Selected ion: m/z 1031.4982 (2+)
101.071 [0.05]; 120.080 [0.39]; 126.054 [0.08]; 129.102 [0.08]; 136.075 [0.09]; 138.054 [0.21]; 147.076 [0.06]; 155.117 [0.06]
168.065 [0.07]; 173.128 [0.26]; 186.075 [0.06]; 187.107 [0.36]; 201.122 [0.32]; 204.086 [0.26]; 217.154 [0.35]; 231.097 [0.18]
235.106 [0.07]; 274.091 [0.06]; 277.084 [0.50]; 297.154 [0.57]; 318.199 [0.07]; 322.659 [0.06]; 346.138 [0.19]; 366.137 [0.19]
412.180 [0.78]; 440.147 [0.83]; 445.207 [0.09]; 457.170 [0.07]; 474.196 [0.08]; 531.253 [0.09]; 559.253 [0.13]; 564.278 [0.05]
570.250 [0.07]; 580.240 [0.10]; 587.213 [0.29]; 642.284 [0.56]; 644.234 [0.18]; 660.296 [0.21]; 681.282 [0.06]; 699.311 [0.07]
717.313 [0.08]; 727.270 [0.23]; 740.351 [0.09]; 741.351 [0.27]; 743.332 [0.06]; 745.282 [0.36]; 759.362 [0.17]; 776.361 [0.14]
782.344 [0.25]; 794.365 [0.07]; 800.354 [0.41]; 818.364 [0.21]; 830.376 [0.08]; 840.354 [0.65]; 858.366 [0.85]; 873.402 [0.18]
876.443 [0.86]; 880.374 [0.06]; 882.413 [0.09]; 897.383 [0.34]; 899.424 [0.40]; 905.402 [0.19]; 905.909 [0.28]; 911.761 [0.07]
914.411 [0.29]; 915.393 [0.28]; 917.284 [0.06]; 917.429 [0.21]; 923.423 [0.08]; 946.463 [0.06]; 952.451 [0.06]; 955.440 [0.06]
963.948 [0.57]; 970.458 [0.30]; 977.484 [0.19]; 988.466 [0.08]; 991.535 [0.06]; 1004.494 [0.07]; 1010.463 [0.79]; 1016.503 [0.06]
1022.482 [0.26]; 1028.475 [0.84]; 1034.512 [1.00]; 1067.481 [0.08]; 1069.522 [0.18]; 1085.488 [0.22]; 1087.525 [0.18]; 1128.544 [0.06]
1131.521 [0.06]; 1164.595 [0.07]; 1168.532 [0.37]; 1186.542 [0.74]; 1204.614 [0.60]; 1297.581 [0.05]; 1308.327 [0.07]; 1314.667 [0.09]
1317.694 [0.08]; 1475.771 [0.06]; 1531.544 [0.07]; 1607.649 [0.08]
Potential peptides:
- M[+15.9949]EYFGTIGIGTPAQDFTVV, probability 99%
Modifications: oxidation on M1
Elemental formula: C94H140N20O30S
Error: +2.6 ppm
Neutral mass: 2060.982 Da
Assigned peaks:
  1034.512 y10
  876.443 y8
  858.366 b7
  1028.475 b9
  440.147 b3
  1010.463 b9-H2O
  412.180 int. PAQD
  1186.542 b11
  840.354 b7-H2O
  1204.614 y12
  297.154 int. PAQ
  277.084 b2
  120.080 immonium F
  1168.532 b11-H2O
  745.282 b6
  217.154 y2
  897.383 b8-H2O
  201.122 int. TV
  587.213 b4
  915.393 b8
  1022.482 p-H2O^2
  173.128 int. TV-CO
  727.270 b6-H2O
  1085.488 b10
  660.296 int. PAQDFT
  977.484 y9
  644.234 b5
  559.253 int. PAQDF
  580.240 b5-CH4SO
  136.075 immonium Y
  1317.694 y13
  830.376 a7
  1067.481 b10-H2O
  318.199 y3
  794.365 b7-CH4SO
  1016.503 y10-H2O
  1475.771 y15
  681.282 b6-CH4SO
  101.071 immonium Q

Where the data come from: Sample from Homo sapiens. Conditions of this sample: material: urine. The fragments were produced by HCD.